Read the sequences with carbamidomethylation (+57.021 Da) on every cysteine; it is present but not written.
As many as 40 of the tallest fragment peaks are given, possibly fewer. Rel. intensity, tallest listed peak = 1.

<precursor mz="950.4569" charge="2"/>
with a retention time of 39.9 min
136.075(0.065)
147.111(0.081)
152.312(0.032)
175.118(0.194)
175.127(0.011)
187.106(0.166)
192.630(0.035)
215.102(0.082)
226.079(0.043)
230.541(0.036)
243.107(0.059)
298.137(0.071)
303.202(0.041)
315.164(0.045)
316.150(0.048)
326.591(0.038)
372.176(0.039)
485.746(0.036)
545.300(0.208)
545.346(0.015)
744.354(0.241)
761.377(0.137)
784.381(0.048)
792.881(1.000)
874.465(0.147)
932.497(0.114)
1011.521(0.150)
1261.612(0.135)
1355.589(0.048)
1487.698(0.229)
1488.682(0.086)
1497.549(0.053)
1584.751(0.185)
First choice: DVTPPESYHITDEQIR
Confidence in the match: 99%
Mods: none
Bond coverage: 9 of 15
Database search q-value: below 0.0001
Source protein: Phytanoyl-CoA dioxygenase (PTTT1_LOCUS26214, A0A8J9X7G7)
Protein positions: 101-116
Protein's organism: Phaeodactylum tricornutum
Measured neutral mass: 1898.899 Da
Residues the ladder does not order: D1-V2, P5-E6, S7-Y8, T11-D12, E13-I15
Labelled peaks:
136.075(0.065) imm(Y)
147.111(0.081) unknown
152.312(0.032) unknown
175.118(0.194) y1
175.127(0.011) unknown
187.106(0.166) a2
192.630(0.035) unknown
215.102(0.082) b2
226.079(0.043) unknown
230.541(0.036) unknown
243.107(0.059) unknown
298.137(0.071) b3-H2O
303.202(0.041) unknown
315.164(0.045) unknown
316.150(0.048) b3
326.591(0.038) unknown
372.176(0.039) unknown
485.746(0.036) unknown
545.300(0.208) y4
545.346(0.015) unknown
744.354(0.241) y12++
761.377(0.137) y6
784.381(0.048) y13-NH3++
792.881(1.000) y13++
874.465(0.147) y7
932.497(0.114) unknown
1011.521(0.150) y8
1261.612(0.135) y10
1355.589(0.048) b12
1487.698(0.229) y12
1488.682(0.086) unknown
1497.549(0.053) unknown
1584.751(0.185) y13

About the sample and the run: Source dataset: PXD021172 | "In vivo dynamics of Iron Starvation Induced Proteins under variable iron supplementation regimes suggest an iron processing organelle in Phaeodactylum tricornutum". Source organism: Phaeodactylum tricornutum. Sample details: material: cells. Digest: trypsin. Spectrometer: Q Exactive Plus.